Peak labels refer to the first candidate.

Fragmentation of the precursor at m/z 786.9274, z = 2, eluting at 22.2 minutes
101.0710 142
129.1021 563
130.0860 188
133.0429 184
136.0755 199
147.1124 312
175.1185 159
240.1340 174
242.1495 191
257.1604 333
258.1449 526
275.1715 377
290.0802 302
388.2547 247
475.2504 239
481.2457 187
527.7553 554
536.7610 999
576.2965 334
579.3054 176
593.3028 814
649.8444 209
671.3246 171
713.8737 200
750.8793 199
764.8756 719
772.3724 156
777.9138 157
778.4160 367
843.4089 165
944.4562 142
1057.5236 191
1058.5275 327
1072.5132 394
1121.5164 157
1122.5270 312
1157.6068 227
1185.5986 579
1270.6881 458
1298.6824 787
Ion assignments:
* 147.1124 = y1
* 275.1715 = y2
* 388.2547 = y3
* 671.3246 = b5
* 772.3724 = b6
* 843.4089 = b7
* 944.4562 = b8
* 1072.5132 = b9
* 536.7610 = b9 2+
* 1185.5986 = b10
* 593.3028 = b10 2+
* 1298.6824 = b11
* 649.8444 = b11 2+
* 713.8737 = b12 2+
* 129.1021 = y1-H2O
* 130.0860 = y1-NH3
* 257.1604 = y2-H2O
* 258.1449 = y2-NH3
* 527.7553 = b9-H2O 2+
* 1157.6068 = a10
* 1270.6881 = a11
* 777.9138 = parent-H2O 2+
* 778.4160 = parent-NH3 2+
* 242.1495 = int(QL)
* 101.0710 = imm Q
* 136.0755 = imm Y
Rank 1: YRDHVTATQLIQK
Probability: 98%
Not ruled out: none close
PTMs: none; Molecular formula: C69H113N21O21; Calculated monoisotopic mass: 1571.8420 Da; Precursor error: -1.1 ppm; Share of listed intensity explained: 72%; Bonds covered: 8 of 12; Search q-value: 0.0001; Species: Homo sapiens

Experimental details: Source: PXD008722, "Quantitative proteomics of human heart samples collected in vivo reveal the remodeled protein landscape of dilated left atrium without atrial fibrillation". Biological source: Homo sapiens. The enzyme used for digestion was trypsin. The peptide ions were fragmented by HCD; the mass spectrometer was Q Exactive.